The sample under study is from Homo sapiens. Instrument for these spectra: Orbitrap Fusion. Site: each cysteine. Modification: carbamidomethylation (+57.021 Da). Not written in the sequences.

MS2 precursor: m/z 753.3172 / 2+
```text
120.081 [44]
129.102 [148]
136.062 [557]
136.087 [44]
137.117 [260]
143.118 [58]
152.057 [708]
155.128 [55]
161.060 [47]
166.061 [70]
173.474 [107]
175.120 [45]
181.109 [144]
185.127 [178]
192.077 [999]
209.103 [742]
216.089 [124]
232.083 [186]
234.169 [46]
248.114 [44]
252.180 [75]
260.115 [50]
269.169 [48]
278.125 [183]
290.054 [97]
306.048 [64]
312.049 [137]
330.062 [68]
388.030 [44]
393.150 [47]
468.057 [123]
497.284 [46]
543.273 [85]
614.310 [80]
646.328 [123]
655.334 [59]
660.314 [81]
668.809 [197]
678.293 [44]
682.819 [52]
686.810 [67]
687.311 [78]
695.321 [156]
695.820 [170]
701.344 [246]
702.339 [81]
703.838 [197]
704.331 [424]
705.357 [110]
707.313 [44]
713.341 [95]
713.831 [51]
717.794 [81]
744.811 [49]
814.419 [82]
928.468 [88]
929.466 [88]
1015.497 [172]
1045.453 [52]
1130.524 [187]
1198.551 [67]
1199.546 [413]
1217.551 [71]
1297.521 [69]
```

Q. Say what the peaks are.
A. y1 (185.13); y5 (543.27); y6 (614.31); y7 (701.34); y8 (814.42); y9 (928.47); y10 (1015.50); y11 (1130.52); y12 (1297.52); y13++ (717.79); b2 (209.10); y12-H3PO4 (1199.55); y13-H3PO4++ (668.81); b3-H3PO4 (278.13); b4-H3PO4 (393.15); b7-H3PO4 (707.31); a2 (181.11); y7 iso1 (702.34); y9 iso1 (929.47)

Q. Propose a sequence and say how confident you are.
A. AHS[Phospho]DSNLSASAAER[Label:13C(6)15N(4)]
Assignment confidence: 99%
Other possibilities: none in contention